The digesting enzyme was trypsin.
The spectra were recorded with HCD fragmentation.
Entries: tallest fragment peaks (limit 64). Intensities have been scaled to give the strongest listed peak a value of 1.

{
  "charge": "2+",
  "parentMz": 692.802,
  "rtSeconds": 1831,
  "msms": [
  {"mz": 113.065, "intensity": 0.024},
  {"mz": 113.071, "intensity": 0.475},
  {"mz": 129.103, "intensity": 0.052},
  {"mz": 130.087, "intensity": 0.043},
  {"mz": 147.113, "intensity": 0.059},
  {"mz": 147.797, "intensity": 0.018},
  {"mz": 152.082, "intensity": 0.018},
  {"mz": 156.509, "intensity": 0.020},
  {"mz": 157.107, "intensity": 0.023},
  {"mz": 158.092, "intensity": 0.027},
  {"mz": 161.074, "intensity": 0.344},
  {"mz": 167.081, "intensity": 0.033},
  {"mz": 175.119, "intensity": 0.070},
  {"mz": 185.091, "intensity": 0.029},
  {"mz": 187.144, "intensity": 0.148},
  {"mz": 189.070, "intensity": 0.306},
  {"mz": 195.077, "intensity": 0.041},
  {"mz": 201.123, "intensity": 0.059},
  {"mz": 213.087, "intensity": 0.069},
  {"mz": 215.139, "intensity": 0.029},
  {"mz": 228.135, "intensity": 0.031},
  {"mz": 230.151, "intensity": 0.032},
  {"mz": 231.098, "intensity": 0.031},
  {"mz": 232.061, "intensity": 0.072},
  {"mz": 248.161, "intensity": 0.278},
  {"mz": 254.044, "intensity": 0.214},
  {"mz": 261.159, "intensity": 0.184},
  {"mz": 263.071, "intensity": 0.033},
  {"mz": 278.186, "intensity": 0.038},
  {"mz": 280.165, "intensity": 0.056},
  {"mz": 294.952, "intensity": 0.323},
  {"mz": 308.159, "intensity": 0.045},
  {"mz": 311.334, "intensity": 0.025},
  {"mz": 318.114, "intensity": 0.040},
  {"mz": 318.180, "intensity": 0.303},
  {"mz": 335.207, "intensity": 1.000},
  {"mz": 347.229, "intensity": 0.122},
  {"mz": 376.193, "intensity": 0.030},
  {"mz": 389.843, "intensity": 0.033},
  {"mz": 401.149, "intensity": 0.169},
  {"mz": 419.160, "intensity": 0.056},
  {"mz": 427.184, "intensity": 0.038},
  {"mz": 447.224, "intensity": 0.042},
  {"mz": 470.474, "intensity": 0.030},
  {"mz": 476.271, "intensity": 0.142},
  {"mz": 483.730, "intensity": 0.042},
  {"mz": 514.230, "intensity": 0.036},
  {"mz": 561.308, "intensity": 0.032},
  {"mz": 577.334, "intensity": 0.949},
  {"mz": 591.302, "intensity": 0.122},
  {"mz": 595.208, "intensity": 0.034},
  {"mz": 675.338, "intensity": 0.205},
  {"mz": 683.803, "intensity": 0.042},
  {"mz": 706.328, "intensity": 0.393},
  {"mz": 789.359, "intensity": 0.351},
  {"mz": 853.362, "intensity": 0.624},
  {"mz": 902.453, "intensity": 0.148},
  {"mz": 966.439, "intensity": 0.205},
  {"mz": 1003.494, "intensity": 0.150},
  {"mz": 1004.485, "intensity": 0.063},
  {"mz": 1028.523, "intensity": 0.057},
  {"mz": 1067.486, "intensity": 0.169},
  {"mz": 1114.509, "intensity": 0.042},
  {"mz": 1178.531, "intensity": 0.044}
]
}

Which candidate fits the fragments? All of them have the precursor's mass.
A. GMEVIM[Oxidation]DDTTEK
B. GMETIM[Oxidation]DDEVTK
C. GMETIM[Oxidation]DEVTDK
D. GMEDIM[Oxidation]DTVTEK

Choice B, GMETIM[Oxidation]DDEVTK. Matched b and y ions by option: 4 for A, 14 for B, 11 for C and 5 for D.

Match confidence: firm, 99%
Matched peaks: [(129.103, "y1-H2O+"), (130.087, "y1-NH3+"), (147.113, "y1+"), (161.074, "a2+"), (189.070, "b2+"), (230.151, "y2-H2O+"), (248.161, "y2+"), (318.114, "b3+"), (347.229, "y3+"), (401.149, "b4-H2O+"), (419.160, "b4+"), (427.184, "y7++"), (476.271, "y4+"), (483.730, "y8++"), (514.230, "b5-H2O+"), (591.302, "y5+"), (683.803, "p-H2O++"), (706.328, "y6+"), (789.359, "y7-CH4SO+"), (853.362, "y7+"), (902.453, "y8-CH4SO+"), (966.439, "y8+"), (1003.494, "y9-CH4SO+"), (1067.486, "y9+"), (1178.531, "y10-H2O+")]